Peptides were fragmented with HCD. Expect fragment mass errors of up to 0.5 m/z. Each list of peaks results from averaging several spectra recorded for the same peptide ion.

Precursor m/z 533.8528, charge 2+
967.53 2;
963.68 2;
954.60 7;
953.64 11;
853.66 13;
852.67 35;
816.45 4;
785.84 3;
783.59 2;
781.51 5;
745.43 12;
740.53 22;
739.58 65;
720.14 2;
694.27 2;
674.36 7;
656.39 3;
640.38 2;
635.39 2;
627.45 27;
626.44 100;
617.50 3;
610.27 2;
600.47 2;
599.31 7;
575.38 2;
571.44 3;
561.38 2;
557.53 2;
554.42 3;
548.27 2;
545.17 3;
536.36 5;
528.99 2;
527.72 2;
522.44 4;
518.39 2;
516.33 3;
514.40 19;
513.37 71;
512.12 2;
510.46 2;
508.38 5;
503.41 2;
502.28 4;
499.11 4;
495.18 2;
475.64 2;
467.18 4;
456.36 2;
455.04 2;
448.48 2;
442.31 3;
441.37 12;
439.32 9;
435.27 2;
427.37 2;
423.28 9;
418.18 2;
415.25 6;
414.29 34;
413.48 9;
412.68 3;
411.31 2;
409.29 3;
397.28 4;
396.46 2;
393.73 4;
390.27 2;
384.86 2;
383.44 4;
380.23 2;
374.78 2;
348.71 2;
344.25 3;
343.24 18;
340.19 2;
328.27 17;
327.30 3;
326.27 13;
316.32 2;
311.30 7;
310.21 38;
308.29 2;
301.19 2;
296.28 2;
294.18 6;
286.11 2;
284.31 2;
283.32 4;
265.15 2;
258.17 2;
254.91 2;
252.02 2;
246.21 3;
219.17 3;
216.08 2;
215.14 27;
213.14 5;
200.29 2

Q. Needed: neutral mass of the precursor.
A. Neutral mass: 1065.691 Da; formula: (m/z − 1.00728) × 2.

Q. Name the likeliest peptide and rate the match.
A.
* ITIILVAPAR - 99%

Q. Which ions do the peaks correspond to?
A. 215.14 (b2); 246.21 (y2); 310.21 (b3-H2O); 326.27 (y3-NH3); 328.27 (b3); 343.24 (y3); 397.28 (y4-NH3); 413.48 (a4); 414.29 (y4); 415.25 (y4 isotope); 423.28 (b4-H2O); 441.37 (b4); 442.31 (b4 isotope); 513.37 (y5); 514.40 (y5 isotope); 536.36 (b5-H2O); 554.42 (b5); 626.44 (y6); 627.45 (y6 isotope); 739.58 (y7); 740.53 (y7 isotope); 852.67 (y8); 853.66 (y8 isotope); 953.64 (y9); 954.60 (y9 isotope)